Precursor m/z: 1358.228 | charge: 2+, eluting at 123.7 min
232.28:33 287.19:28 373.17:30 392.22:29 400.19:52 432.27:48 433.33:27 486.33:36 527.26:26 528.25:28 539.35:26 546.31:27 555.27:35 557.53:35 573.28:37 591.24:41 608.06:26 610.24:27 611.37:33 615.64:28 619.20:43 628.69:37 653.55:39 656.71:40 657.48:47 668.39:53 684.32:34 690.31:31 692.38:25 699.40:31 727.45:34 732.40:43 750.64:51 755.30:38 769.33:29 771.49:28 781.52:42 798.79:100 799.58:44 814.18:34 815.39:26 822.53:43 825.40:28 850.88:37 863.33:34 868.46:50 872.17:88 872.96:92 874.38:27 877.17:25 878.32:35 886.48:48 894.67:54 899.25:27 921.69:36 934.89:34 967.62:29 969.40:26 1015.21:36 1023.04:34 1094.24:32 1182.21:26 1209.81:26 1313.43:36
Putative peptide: LSATLEALSPLLPGEYASGIIWAQSK
Estimated confidence: highly likely, 90%
Could also be: none found
Chemical formula: C125H199N29O38; Monoisotopic mass: 2714.4531 Da; Intensity explained: 17%; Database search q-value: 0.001; Order not shown by the fragments: L1-T4, E6-S9, P10-L12, P13-I20, W22-K26
Peak identities: y5 at 619.20, y6 at 732.40, b4 at 373.17, b5 at 486.33, b9 at 886.48, b12 at 1209.81, b7-18 at 668.39, b8-18 at 781.52, b9-18 at 868.46, a8 at 771.49

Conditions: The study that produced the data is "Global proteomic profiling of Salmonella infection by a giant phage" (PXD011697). The proteins were cleaved with trypsin. Spectra from Orbitrap Fusion Lumos. MS2 resolution: low (0.5 m/z tolerance).